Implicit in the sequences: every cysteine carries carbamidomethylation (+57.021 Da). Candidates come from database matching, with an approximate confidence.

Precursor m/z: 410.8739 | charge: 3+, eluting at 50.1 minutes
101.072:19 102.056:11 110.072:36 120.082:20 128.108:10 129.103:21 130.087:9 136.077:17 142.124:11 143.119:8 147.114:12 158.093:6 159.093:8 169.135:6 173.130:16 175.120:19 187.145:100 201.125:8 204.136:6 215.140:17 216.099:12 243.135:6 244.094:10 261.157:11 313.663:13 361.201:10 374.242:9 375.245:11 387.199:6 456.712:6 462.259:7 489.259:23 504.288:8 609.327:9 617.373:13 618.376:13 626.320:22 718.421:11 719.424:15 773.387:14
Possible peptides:
- TINEFHQWR (confidence 99%)
Chemical formula: C56H79N17O15; Precursor error: +4.6 ppm; Cleavages seen: 6 of 8; Source protein: Uncharacterized protein (CAALFM_CR10800CA, A0A1D8PUA3)
Identified fragments: 101.072 = imm. Q, 102.056 = imm. E, 110.072 = imm. H, 120.082 = imm. F, 158.093 = y_1-NH3, 159.093 = imm. W, 175.120 = y_1, 187.145 = a_2, 215.140 = b_2, 216.099 = int(NE-CO), 244.094 = int(NE), 313.663 = y_4 2+, 361.201 = y_2, 387.199 = y_5 2+, 489.259 = y_3, 626.320 = y_4, 773.387 = y_5

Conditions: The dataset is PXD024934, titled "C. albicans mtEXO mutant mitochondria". The analysed material came from Candida albicans. Conditions of this sample: material: isolated mitochondria; extract: FASP trypsin digest. Digestion was done with trypsin. Instrument used: LTQ Orbitrap Elite. Fragmentation used: HCD.